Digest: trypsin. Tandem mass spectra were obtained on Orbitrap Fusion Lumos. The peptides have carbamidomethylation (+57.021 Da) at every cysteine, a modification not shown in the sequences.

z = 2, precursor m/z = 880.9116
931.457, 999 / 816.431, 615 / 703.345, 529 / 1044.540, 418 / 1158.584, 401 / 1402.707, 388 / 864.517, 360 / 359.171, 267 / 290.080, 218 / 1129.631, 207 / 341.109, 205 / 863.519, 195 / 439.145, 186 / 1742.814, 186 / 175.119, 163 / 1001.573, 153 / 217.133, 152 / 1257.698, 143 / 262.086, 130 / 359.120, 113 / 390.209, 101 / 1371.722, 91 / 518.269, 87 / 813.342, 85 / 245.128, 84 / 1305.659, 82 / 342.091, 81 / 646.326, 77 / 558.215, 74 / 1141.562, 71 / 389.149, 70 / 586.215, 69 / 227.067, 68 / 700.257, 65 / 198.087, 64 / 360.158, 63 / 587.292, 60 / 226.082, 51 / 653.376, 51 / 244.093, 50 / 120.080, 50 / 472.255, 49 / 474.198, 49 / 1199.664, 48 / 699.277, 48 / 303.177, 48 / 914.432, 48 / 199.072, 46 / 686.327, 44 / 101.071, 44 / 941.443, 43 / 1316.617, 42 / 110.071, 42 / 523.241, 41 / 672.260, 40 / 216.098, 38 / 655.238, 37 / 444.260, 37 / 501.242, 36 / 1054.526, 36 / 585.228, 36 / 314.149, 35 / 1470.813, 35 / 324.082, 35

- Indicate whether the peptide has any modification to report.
  Modifications to report: none.

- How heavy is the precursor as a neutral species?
  The calculation (m/z − 1.00728) × 2 returns 1759.809 Da.

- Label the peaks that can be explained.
  175.119,y1
303.177,y2
390.209,y3
518.269,y4
646.326,y5
703.345,y6
816.431,y7
931.457,y8
1044.540,y9
1158.584,y10
1305.659,y11
1402.707,y12
244.093,b2
359.120,b3
501.242,y4-NH3
686.327,y6-NH3
914.432,y8-NH3
1141.562,y10-NH3
226.082,b2-H2O
227.067,b2-NH3
341.109,b3-H2O
342.091,b3-NH3
439.145,b4-NH3
585.228,b5-H2O
586.215,b5-NH3
699.277,b6-H2O
700.257,b6-NH3
813.342,b7-NH3
101.071,a1
216.098,a2
217.133,int PF-CO
245.128,int PF
359.171,int PFN
472.255,int PFNI
474.198,int DPFN
120.080,imm. F

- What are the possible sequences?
  QDDPFNIDLGQQSQR
Estimated confidence: 0.99

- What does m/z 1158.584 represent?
  m/z 1158.584: y10, the last 10 residues (NIDLGQQSQR), charge 1+.